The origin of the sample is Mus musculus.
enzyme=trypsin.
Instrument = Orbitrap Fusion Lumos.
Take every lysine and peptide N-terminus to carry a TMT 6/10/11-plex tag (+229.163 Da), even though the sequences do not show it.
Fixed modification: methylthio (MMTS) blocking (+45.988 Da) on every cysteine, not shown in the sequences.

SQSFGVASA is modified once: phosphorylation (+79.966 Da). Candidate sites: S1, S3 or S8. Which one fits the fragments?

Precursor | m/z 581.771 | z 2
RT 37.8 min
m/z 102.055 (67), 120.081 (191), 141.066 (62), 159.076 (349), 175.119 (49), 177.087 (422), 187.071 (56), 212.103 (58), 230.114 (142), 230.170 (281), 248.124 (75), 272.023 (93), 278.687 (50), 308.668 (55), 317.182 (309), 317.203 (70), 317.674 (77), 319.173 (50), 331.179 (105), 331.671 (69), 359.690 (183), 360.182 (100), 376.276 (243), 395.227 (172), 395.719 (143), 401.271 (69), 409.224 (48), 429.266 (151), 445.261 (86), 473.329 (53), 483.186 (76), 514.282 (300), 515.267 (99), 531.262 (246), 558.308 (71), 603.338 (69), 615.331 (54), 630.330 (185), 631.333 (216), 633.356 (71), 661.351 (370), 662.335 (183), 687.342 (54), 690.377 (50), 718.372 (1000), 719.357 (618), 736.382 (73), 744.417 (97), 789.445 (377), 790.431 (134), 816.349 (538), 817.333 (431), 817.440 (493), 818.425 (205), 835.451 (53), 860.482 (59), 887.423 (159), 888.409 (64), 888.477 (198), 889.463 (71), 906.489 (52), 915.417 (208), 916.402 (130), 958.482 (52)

Localized to S3: SQS[Phospho]FGVASA. S3, not S1, is consistent with b1 at 317.203 and b2 at 445.261. On the basis of y2 at 177.087, b5 at 816.349 and b6 at 915.417, the site that fits is S3, not S8.

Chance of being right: 0.99
Annotation: y2 +SA at 177.087, y3 +A at 248.124, b1 +S at 317.203, b2 +Q at 445.261, b5 +S[Phospho]FG at 816.349, b6 +V at 915.417, y2-H2O at 159.076, y3-H2O at 230.114, b3-H3PO4 at 514.282, b4-H3PO4 at 661.351, b5-H3PO4 at 718.372, b6-H3PO4 at 817.440, b7-H3PO4 at 888.477, a6 at 887.423, immonium F at 120.081, cleaved tag at 230.170